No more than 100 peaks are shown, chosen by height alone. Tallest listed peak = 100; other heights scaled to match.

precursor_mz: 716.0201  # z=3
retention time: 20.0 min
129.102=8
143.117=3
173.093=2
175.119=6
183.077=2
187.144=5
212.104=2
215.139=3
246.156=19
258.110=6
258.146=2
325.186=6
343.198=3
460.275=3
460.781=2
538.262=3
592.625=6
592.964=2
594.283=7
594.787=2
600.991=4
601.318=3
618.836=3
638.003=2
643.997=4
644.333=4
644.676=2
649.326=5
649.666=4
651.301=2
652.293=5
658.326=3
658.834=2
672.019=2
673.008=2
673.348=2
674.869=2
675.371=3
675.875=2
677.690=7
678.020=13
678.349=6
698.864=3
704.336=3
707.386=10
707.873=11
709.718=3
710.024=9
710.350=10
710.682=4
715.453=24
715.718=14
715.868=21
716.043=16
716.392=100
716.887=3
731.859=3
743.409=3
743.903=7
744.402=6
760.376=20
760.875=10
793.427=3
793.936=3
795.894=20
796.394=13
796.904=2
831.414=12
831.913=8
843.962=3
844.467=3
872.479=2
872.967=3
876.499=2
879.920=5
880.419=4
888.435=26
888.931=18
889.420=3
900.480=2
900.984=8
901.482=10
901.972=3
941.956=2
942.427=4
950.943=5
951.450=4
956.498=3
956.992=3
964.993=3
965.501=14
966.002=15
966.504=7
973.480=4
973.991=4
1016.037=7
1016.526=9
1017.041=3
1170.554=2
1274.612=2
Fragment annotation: 175.119 is y1+, 246.156 is y2+, 760.376 is y6+, 594.283 is y11++, 658.326 is y12++, 731.859 is y13++, 795.894 is y15++, 888.435 is y17++, 973.480 is y19++, 673.008 is y20+++, 258.110 is b3+, 831.414 is b9+, 950.943 is b19++, 1170.554 is y11-NH3+, 649.326 is y12-H2O++, 879.920 is y17-NH3++, 964.993 is y19-NH3++, 183.077 is b2-H2O+, 538.262 is b6-H2O+, 941.956 is b19-H2O++, 942.427 is b19-NH3++, 173.093 is a2+, 710.024 is precursor-H2O+++, 594.787 is y11++ 13C, 673.348 is y20+++ 13C, 796.394 is y15++ 13C, 880.419 is y17-NH3++ 13C, 888.931 is y17++ 13C, 951.450 is b19++ 13C
Top hit: EAGINAAGFKPVACGDRQDAR (99%)
Precursor error: -0.0 ppm
Bonds covered: 11 of 20
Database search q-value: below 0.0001
Taxon: Akkermansia muciniphila

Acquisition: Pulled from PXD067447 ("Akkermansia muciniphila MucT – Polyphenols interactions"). The sample was obtained from Akkermansia muciniphila ATCC BAA-835. Experimental condition: strain: MucT (ATCC BAA-835); material: cells; medium: basal medium; treatment: vehicle control; time: 21 h. Protease: trypsin. These are HCD spectra acquired on Orbitrap Exploris 480.